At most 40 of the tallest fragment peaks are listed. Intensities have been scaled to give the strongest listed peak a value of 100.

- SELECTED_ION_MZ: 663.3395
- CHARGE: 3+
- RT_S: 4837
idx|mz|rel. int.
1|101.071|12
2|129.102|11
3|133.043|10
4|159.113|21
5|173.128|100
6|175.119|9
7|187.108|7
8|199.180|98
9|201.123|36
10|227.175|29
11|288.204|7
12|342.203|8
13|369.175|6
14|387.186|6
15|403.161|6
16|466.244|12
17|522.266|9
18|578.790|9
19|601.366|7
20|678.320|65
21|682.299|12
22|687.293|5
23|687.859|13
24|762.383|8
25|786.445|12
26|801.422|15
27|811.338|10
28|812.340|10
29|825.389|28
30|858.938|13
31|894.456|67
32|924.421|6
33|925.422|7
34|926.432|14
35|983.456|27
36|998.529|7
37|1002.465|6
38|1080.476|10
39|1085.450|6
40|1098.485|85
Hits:
  TVADNLGRYPDGQAIELR, high, 90%
PTMs: none | Matched intensity: 37% | Cleavages seen: 9 of 17 | Observed mass: 1986.997 Da
Matched peaks: a2 at 173.128 | y16²⁺ at 894.456 | b2 at 201.123 | y14²⁺ at 801.422 | y15²⁺ at 858.938 | y12²⁺ at 687.859 | y7 at 786.445 | imm. Q at 101.071 | y1 at 175.119 | y5 at 601.366 | y2 at 288.204 | y9 at 998.529 | b4 at 387.186 | b4-H2O at 369.175
Further peaks fit a co-eluting peptide: LIDGTFPDYQR [z=2] - b2 at 227.175 | b3 at 342.203 | y3 at 466.244 | y5 at 678.320 | y6 at 825.389 | y7 at 926.432 | y8 at 983.456 | y9 at 1098.485

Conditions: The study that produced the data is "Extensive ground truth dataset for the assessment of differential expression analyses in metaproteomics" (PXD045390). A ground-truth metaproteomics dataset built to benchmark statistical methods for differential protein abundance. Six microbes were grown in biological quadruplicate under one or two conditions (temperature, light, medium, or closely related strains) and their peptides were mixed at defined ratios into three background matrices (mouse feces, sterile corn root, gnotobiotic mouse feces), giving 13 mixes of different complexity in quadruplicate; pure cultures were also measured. Proteins were cut into peptides with trypsin. Instrument: Orbitrap Exploris 480 (fragmentation by HCD).